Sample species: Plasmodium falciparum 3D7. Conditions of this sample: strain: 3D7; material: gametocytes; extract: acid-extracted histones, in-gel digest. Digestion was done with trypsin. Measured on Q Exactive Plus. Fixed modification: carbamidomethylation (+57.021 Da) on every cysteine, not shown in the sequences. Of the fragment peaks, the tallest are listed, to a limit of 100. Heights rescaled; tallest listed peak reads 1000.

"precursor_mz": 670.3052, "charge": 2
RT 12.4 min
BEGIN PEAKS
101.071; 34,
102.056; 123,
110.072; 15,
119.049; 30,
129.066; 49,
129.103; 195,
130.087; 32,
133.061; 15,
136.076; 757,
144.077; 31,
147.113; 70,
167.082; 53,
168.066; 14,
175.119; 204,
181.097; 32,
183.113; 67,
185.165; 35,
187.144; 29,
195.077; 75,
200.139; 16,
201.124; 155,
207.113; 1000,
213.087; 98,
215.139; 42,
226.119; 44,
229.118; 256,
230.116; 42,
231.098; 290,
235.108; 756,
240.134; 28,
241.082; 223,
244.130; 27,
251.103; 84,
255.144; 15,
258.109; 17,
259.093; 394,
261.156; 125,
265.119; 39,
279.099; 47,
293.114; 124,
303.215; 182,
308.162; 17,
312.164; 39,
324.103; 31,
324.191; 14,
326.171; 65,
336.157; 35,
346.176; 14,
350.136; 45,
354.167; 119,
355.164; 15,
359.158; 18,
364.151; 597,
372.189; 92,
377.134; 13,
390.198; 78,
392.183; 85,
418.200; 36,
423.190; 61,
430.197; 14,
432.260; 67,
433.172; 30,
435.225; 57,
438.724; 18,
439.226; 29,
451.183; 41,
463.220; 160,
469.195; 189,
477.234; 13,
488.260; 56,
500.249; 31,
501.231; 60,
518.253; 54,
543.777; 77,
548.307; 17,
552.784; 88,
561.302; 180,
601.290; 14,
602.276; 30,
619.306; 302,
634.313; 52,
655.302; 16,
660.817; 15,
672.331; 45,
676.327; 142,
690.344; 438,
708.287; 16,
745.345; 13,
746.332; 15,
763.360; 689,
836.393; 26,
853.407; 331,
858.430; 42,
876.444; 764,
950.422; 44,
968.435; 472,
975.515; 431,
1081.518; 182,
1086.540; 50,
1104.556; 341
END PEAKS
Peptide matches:
1) EEIDYATQENK (secure)
Mods: none; Calculated monoisotopic mass: 1338.5939 Da; Precursor mass error: +1.4 ppm; Bonds covered: 9 of 10; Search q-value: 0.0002; Source protein: Glideosome-associated protein 45 (GAP45, Q8I5I8); Organism: Plasmodium falciparum; Neutral mass: 1338.596 Da
Annotation: 147.11 -> y_1, 261.16 -> y_2, 390.20 -> y_3, 518.25 -> y_4, 619.31 -> y_5, 690.34 -> y_6, 853.41 -> y_7, 968.44 -> y_8, 1081.52 -> y_9, 259.09 -> b_2, 129.10 -> y_1-18, 130.09 -> y_1-17, 244.13 -> y_2-17, 372.19 -> y_3-18, 500.25 -> y_4-18, 501.23 -> y_4-17, 601.29 -> y_5-18, 602.28 -> y_5-17, 672.33 -> y_6-18, 418.20 -> y_7-18^2+, 241.08 -> b_2-18, 354.17 -> b_3-18, 469.20 -> b_4-18, 102.06 -> a_1, 231.10 -> a_2, 336.16 -> internal-YAT, 350.14 -> internal-DYA, 359.16 -> internal-TQE, 392.18 -> internal-IDY, 430.20 -> internal-ATQE, 451.18 -> internal-DYAT, 101.07 -> immonium Q, 136.08 -> immonium Y
Likely co-fragmented peptide: AYEVLSDEEKR (2+), giving 175.12 -> y_1, 235.11 -> b_2, 303.22 -> y_2, 364.15 -> b_3, 432.26 -> y_3, 463.22 -> b_4, 561.30 -> y_4, 676.33 -> y_5, 763.36 -> y_6, 876.44 -> y_7, 975.52 -> y_8, 1104.56 -> y_9